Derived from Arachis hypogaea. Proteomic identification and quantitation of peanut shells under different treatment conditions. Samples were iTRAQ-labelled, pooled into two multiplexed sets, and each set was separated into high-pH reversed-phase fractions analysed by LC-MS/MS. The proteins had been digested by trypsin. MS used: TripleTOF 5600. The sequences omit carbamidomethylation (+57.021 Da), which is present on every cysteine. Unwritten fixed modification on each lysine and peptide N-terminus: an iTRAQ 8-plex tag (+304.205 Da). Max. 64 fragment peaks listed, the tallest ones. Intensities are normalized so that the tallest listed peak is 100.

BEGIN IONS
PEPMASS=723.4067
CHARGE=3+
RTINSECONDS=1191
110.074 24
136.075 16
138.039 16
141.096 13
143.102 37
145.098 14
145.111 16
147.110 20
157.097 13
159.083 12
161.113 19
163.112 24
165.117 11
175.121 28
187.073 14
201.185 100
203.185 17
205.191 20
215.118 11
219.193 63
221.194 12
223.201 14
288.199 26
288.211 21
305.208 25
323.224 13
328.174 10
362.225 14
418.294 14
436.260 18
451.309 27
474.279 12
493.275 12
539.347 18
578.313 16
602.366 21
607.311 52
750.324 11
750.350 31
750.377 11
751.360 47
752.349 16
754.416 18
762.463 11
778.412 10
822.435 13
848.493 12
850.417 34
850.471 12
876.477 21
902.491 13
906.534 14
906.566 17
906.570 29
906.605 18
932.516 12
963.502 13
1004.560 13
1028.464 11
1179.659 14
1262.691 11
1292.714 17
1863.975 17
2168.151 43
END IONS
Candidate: MGNIGVITGN(deam)KGEIR, high
Modified residues: deamidation on N10
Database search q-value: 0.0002
Residues the ladder does not order: I4-V6, T8-N10, K11-E13
Assignments: 175.121 -> y1, 288.199 -> y2, 436.260 -> b1, 493.275 -> b2, 607.311 -> b3, 848.493 -> a6, 876.477 -> b6, 906.566 -> y5, 932.516 -> b13-NH3++, 1004.560 -> y6-NH3, 1179.659 -> y8, 1262.691 -> b10, 1863.975 -> b13-NH3